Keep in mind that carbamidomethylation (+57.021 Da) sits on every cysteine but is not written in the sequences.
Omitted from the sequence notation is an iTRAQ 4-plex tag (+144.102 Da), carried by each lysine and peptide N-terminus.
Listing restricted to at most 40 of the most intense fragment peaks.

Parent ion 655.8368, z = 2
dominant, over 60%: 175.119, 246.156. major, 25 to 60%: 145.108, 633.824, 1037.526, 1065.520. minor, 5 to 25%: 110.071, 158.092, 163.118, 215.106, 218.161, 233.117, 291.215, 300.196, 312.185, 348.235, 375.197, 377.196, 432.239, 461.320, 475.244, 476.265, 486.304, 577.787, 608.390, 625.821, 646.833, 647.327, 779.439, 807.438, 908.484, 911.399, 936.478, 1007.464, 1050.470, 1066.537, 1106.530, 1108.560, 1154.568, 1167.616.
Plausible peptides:
- VTLTPEEEAR plus a sodium ion in place of a proton (+21.982 Da), site not determined (40%)
Precursor neutral mass: 1309.659 Da
Interpreted peaks: 145.11 = tag ion | 158.09 = y1-NH3 | 175.12 = y1 | 246.16 = y2 | 375.20 = y3 | 646.83 = precursor-H2O++ | 647.33 = precursor-NH3++ | 779.44 = a6 | 807.44 = b6 | 908.48 = a7 | 936.48 = b7 | 1037.53 = a8 | 1050.47 = y9-NH3 | 1065.52 = b8

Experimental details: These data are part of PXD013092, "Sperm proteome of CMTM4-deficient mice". Source organism: Mus musculus. Conditions of this sample: material: sperm; itraq mix: Cmtm4 knockout and wild type. Enzymatic digestion was performed using trypsin. Tandem mass spectra were obtained on Q Exactive.